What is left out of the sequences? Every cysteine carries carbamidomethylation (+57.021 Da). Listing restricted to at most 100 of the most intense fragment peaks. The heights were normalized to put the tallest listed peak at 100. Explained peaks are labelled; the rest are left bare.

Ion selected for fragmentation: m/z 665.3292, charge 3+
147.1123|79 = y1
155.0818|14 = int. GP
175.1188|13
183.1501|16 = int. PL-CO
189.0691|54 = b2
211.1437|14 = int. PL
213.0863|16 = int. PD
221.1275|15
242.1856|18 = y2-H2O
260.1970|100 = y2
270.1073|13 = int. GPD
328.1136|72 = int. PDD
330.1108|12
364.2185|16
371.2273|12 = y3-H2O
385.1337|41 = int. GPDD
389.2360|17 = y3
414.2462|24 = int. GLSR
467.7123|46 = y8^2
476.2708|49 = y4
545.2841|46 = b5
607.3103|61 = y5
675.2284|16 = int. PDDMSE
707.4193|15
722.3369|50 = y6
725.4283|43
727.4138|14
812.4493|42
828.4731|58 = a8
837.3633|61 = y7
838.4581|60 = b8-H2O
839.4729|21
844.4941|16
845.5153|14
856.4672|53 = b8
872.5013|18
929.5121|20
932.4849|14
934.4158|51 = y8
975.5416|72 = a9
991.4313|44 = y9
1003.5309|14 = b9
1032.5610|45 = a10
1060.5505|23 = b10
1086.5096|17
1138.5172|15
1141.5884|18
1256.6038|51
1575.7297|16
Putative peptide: MGLSRPLTFGPDDMSELK, probability 0.95
Mods: none; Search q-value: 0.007; Observed mass: 1992.966 Da; Order not shown by the fragments: M1-G2, L3-R5, P6-T8

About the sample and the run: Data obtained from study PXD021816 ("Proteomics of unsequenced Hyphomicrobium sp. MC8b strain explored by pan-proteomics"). The sample under study is from Hyphomicrobium sp. MC8b. Experimental condition: strain: MC8b; material: cells; medium: mineral minimal medium; time: exponential phase; genome: PRJEB40967. Proteolysis: trypsin. The mass spectrometer was Q Exactive HF.